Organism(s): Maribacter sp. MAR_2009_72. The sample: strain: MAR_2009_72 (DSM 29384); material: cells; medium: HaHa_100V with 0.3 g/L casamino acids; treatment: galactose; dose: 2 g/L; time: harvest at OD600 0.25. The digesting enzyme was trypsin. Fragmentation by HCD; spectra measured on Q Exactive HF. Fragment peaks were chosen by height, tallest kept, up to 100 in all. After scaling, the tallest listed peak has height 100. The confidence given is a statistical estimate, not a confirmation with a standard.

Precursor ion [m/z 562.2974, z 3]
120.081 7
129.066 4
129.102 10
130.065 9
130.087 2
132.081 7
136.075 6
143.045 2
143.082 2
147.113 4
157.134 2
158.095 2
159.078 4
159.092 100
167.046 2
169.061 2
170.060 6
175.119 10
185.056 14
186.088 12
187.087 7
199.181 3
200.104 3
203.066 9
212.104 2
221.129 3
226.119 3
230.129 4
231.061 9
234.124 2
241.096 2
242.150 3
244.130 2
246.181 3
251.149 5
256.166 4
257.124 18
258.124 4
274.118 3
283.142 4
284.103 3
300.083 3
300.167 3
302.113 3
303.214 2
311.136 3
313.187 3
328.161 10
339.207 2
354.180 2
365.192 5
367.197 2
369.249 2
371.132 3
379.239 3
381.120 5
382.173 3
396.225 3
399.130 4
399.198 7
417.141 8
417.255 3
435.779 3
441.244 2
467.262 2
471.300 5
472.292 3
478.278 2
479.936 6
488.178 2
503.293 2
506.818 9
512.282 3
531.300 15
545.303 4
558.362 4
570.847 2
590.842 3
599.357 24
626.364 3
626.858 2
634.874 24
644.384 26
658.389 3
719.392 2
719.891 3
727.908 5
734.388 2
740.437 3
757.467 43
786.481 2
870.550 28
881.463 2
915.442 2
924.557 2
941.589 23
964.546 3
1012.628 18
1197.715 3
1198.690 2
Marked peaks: y1 +R (175.119); y2 +K (303.214); y3 +N (417.255); y4 +N (531.300); y5 +L (644.384); y6 +L (757.467); y6^2+ (379.239); y7 +I (870.550); y7^2+ (435.779); y8 +A (941.589); y8^2+ (471.300); y9 +A (1012.628); y9^2+ (506.818); y10^2+ +Q (570.847); y11 +G (1197.715); y11^2+ (599.357); y12^2+ +A (634.874); y13^2+ +W (727.908); b2 +DD (231.061); b3 +W (417.141); b4 +A (488.178); y1-NH3 (158.095); y6-NH3 (740.437); y8-NH3 (924.557); y11-NH3^2+ (590.842); y12-NH3^2+ (626.364); b3-H2O (399.130); a2 (203.066); internal AG (129.066); internal AA (143.082); internal GQ (186.088); internal QA (200.104); internal WA-CO (230.129); internal AAI (256.166); internal AGQ (257.124); internal WA (258.124); internal DW-CO (274.118); internal DW (302.113); internal AGQA (328.161); internal AAIL (369.249); immonium W (159.092)
Suggested sequence: DDWAGQAAILLNNKR (confidence 99%)
Modifications: none
Mass error: +0.7 ppm
Intensity explained: 68%
Bonds covered: 13 of 14
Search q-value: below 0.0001
Residues the ladder does not order: none